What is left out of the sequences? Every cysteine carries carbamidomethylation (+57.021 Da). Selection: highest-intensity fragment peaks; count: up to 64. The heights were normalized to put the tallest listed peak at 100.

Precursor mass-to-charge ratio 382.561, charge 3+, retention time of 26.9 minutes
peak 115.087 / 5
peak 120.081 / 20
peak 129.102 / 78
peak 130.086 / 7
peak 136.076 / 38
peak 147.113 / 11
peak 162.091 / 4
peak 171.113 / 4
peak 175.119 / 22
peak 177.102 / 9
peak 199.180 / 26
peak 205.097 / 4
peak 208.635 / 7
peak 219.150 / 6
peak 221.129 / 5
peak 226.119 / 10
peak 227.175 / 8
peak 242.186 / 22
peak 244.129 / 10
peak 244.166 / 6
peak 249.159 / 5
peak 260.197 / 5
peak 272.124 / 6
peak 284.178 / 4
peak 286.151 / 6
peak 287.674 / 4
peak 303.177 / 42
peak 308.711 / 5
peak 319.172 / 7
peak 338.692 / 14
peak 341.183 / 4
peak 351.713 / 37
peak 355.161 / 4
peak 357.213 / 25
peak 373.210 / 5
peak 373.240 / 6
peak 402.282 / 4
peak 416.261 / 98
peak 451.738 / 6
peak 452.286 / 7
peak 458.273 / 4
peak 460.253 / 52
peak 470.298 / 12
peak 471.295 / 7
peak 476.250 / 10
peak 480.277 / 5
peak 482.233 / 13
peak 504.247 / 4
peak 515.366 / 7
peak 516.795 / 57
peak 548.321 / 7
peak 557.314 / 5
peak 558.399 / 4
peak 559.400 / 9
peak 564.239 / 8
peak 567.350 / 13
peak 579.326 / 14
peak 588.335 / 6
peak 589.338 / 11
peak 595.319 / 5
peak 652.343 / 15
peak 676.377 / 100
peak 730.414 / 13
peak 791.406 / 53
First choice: ILKDPYLQR (prob. 99%)
Modifications: none
Monoisotopic mass: 1144.6604 Da
Intensity explained: 64%
Measured neutral mass: 1144.661 Da
Stretches of unproven order: none
Ion assignments:
y5: 676.377
y3: 416.261
y8(2+): 516.795
y6: 791.406
y7(2+): 460.253
y2: 303.177
imm. Y: 136.076
a2: 199.180
int LKD: 357.213
int LK: 242.186
y1: 175.119
y5(2+): 338.692
y4: 579.326
b5: 567.350
b6: 730.414
b4: 470.298
int KD: 244.129
b2: 227.175
y3(2+): 208.635
b4-H2O: 452.286
y2-NH3: 286.151
y7-NH3(2+): 451.738
int KDPY: 504.247
int KDP: 341.183
b5(2+): 284.178

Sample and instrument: Conditions of this sample: run type: standard. Which fragmentation method? HCD. Sample: chemically synthesised peptides.